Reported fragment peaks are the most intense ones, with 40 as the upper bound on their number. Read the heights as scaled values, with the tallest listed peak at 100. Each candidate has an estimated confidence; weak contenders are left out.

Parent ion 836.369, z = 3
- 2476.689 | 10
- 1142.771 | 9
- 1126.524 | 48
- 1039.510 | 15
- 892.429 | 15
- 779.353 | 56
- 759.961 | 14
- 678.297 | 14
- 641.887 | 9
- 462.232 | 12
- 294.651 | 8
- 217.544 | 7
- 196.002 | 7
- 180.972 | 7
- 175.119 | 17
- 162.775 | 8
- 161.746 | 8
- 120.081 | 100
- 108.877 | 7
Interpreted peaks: y1+ 175.119; y4+ 462.232; y6+ 678.297; y7+ 779.353; y8+ 892.429; y9+ 1039.510; y10+ 1126.524; Imm-F 120.081
Plausible peptides:
#1 EC[Carbamidomethyl]VQEC[Carbamidomethyl]VSEFISFITSEASER | 90%
PTMs: carbamidomethylation on C2 and carbamidomethylation on C6 | Formula: C105H163N27O40S2 | Monoisotopic mass: 2506.0992 Da | Matched intensity: 75% | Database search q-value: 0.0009 | Species: Mus musculus | Measured neutral mass: 2506.085 Da | Order not shown by the fragments: E1-I11, S16-E17, A18-E20

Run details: Sample from Mus musculus. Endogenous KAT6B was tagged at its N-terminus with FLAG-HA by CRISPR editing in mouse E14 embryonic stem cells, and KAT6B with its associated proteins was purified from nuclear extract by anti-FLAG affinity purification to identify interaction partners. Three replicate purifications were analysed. Conditions of this sample: strain: E14 embryonic stem cells; material: nuclear extract; genotype: endogenous N-terminal FLAG-HA-tagged Kat6b; treatment: FLAG affinity purification, bait KAT6B; extract: anti-FLAG pull-down eluate, in-gel trypsin digest. The digest was prepared with trypsin. MS2 spectra: HCD, acquired on Orbitrap Fusion Lumos.